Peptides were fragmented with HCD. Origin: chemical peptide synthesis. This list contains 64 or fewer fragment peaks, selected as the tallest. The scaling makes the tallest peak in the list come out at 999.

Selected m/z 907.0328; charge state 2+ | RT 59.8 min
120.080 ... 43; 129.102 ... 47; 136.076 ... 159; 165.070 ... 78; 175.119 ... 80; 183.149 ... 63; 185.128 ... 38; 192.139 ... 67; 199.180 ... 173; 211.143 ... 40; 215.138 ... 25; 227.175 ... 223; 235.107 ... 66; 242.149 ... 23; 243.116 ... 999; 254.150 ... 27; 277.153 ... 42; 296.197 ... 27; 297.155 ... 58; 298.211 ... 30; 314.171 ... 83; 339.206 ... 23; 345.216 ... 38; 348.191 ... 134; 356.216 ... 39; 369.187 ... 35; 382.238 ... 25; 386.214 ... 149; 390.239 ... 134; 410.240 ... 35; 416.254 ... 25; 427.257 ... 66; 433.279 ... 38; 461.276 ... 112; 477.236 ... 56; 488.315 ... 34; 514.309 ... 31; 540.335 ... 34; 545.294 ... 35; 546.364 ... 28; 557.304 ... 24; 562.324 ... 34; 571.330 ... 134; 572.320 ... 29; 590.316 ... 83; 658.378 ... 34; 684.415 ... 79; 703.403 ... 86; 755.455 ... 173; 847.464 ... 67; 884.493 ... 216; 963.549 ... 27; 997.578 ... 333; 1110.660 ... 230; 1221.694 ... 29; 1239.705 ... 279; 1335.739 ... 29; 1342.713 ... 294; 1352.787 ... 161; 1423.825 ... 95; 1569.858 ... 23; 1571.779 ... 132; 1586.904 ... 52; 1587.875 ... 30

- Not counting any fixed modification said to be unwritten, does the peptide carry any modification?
  No, nothing to report.

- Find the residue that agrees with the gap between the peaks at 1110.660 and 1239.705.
  The interval measures 129.045 and matches glutamate (E), residue mass 129.043.

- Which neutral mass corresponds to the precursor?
  1812.051 Da. Working: subtract the proton mass 1.00728 from the m/z, then multiply by 2.

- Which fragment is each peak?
  175.119 is y1; 386.214 is y3; 514.309 is y4; 571.330 is y5; 684.415 is y6; 755.455 is y7; 884.493 is y8; 997.578 is y9; 1110.660 is y10; 1239.705 is y11; 1352.787 is y12; 1423.825 is y13; 227.175 is b2; 390.239 is b3; 461.276 is b4; 703.403 is b6; 369.187 is y3-NH3; 1221.694 is y11-H2O; 1569.858 is y14-NH3; 199.180 is a2; 433.279 is a4; 185.128 is internal-AL; 235.107 is internal-YA; 242.149 is internal-ALG; 277.153 is internal-LY; 314.171 is internal-ALE; 348.191 is internal-LYA; 356.216 is internal-LEI; 427.257 is internal-ALEI; 477.236 is internal-YALE; 136.076 is imm. Y

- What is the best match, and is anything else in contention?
  LLYALEIIEALGKPNR
Probability correct: 0.99